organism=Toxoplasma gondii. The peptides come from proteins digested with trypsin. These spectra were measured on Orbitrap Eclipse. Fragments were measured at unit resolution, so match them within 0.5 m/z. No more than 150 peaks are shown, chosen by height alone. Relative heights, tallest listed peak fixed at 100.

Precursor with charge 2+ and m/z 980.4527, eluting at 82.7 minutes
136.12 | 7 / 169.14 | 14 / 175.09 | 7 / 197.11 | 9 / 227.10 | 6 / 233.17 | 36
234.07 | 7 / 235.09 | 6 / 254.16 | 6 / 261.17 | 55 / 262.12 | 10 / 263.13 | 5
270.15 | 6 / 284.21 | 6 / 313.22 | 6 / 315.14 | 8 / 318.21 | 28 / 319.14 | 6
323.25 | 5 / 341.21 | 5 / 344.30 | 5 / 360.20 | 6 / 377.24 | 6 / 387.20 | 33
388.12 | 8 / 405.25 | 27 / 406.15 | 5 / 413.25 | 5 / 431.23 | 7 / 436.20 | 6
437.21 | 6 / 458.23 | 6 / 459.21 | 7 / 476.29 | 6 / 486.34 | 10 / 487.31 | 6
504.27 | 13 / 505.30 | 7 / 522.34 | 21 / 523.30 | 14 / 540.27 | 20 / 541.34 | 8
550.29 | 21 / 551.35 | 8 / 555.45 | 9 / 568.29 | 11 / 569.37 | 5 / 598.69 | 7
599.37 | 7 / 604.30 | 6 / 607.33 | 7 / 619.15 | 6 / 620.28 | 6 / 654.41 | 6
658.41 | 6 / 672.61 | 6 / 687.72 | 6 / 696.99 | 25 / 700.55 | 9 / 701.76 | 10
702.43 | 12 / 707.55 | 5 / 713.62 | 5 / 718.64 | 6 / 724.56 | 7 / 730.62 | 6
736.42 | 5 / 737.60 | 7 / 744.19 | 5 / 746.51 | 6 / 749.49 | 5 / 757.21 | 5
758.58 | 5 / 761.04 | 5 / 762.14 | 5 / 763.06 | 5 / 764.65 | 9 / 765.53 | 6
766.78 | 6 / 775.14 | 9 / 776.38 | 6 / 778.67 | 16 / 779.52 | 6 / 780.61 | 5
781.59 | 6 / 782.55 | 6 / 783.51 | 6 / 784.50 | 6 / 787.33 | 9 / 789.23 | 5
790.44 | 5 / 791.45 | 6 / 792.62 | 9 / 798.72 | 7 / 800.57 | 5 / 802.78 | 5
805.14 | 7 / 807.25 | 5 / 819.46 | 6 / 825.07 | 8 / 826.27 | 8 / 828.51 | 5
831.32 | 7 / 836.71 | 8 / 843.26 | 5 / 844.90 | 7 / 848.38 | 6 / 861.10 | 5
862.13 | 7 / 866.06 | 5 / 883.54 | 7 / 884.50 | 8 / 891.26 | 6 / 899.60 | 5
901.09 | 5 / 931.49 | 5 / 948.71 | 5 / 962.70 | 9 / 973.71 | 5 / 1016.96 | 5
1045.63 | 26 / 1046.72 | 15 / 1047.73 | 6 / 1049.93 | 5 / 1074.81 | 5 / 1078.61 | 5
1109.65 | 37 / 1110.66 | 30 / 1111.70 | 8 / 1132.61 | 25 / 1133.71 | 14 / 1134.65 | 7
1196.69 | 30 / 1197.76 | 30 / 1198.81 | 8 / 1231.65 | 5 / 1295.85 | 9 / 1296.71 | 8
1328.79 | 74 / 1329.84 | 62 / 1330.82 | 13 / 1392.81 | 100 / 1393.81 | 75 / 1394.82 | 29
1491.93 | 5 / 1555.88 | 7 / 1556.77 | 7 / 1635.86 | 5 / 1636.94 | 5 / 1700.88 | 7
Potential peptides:
  M[Oxidation]LGSYPVSPEFEM[Oxidation]VWR (60%)
  M[Oxidation]LGSYPVSPEFEMVW[Oxidation]R (35%)
The peaks do not settle the modification site.
Source protein: Uncharacterized protein (TGME49_227910, A0A125YW21) | Protein positions: 35-50 | Protein's organism: Toxoplasma gondii
Annotation, taking the likeliest candidate: 136.12 [Imm-Y] | 175.09 [y1] | 233.17 [a2] | 261.17 [b2] | 318.21 [b3] | 344.30 [y2-NH3] | 377.24 [a4] | 387.20 [b4-H2O] | 388.12 [b4-H2O isotope] | 405.25 [b4] | 406.15 [b4 isotope] | 540.27 [a5] | 550.29 [b5-H2O] | 551.35 [b5-H2O isotope] | 555.45 [y8^2] | 568.29 [b5] | 569.37 [b5 isotope] | 607.33 [y4] | 696.99 [y11^2] | 746.51 [b7-H2O] | 764.65 [b7] | 778.67 [y12^2] | 883.54 [y6] | 1109.65 [y8] | 1110.66 [y8 isotope] | 1196.69 [y9] | 1295.85 [y10] | 1296.71 [y10 isotope] | 1392.81 [y11] | 1393.81 [y11 isotope] | 1555.88 [y12] | 1556.77 [y12 isotope]